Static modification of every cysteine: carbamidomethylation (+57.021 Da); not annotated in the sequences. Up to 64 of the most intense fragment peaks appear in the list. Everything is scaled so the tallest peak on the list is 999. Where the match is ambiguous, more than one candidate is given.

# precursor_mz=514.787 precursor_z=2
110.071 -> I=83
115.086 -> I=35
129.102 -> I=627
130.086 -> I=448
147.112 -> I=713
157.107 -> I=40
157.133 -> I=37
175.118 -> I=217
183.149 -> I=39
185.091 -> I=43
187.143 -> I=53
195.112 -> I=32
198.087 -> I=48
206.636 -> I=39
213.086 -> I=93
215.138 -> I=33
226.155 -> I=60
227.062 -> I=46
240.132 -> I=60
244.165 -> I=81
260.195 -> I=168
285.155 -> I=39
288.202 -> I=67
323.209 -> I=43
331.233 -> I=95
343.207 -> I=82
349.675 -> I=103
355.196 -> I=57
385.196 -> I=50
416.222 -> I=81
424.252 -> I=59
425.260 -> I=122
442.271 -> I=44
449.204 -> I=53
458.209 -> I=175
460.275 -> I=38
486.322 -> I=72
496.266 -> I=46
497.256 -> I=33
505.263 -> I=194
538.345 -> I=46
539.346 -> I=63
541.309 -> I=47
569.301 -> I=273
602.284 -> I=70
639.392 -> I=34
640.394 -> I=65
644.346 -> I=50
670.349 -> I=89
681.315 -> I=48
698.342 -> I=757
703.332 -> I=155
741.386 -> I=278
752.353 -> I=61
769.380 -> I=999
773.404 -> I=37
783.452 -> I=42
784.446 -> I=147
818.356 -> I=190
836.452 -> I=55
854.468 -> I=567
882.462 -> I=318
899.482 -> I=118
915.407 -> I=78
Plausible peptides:
* RVSPEEAIK, firm
Monoisotopic mass: 1027.5662 Da | Backbone bonds with an ion: 6 of 8 | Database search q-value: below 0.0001 | Organism: Homo sapiens | Order not fixed by the main ion series: R1-V2, P4-E5
Fragment ions:
110.071 -> I=83 <?>
115.086 -> I=35 <?>
129.102 -> I=627 <y1-H2O>
130.086 -> I=448 <y1-NH3>
147.112 -> I=713 <y1>
157.107 -> I=40 <?>
157.133 -> I=37 <?>
175.118 -> I=217 <?>
183.149 -> I=39 <?>
185.091 -> I=43 <internal-SP>
187.143 -> I=53 <?>
195.112 -> I=32 <?>
198.087 -> I=48 <?>
206.636 -> I=39 <?>
213.086 -> I=93 <?>
215.138 -> I=33 <?>
226.155 -> I=60 <?>
227.062 -> I=46 <?>
240.132 -> I=60 <?>
244.165 -> I=81 <?>
260.195 -> I=168 <y2>
285.155 -> I=39 <b5 2+>
288.202 -> I=67 <?>
323.209 -> I=43 <?>
331.233 -> I=95 <y3>
343.207 -> I=82 <b3>
349.675 -> I=103 <b6 2+>
355.196 -> I=57 <?>
385.196 -> I=50 <b7 2+>
416.222 -> I=81 <?>
424.252 -> I=59 <?>
425.260 -> I=122 <?>
442.271 -> I=44 <?>
449.204 -> I=53 <?>
458.209 -> I=175 <?>
460.275 -> I=38 <y4>
486.322 -> I=72 <?>
496.266 -> I=46 <?>
497.256 -> I=33 <?>
505.263 -> I=194 <?>
538.345 -> I=46 <?>
539.346 -> I=63 <?>
541.309 -> I=47 <a5>
569.301 -> I=273 <b5>
602.284 -> I=70 <?>
639.392 -> I=34 <?>
640.394 -> I=65 <?>
644.346 -> I=50 <?>
670.349 -> I=89 <a6>
681.315 -> I=48 <b6-NH3>
698.342 -> I=757 <b6>
703.332 -> I=155 <?>
741.386 -> I=278 <a7>
752.353 -> I=61 <b7-NH3>
769.380 -> I=999 <b7>
773.404 -> I=37 <y7>
783.452 -> I=42 <?>
784.446 -> I=147 <?>
818.356 -> I=190 <?>
836.452 -> I=55 <?>
854.468 -> I=567 <a8>
882.462 -> I=318 <b8>
899.482 -> I=118 <?>
915.407 -> I=78 <?>

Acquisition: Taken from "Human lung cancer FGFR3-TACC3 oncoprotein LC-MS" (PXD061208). Derived from Homo sapiens. The study looks for interaction partners that may mediate oncogenesis driven by the FGFR3-TACC3 fusion in lung cancer. FLAG immunoprecipitates from A549 cells expressing FGFR3 or one of two FGFR3-TACC3 fusion variants (FTS, FTL) were analysed by label-free quantitative proteomics. Sample conditions: strain: A549; material: cell lysate immunoprecipitate; extract: anti-FLAG immunoprecipitation. Cleavage enzyme: trypsin. The measurements used Orbitrap Exploris 480 as the mass spectrometer and HCD for fragmentation.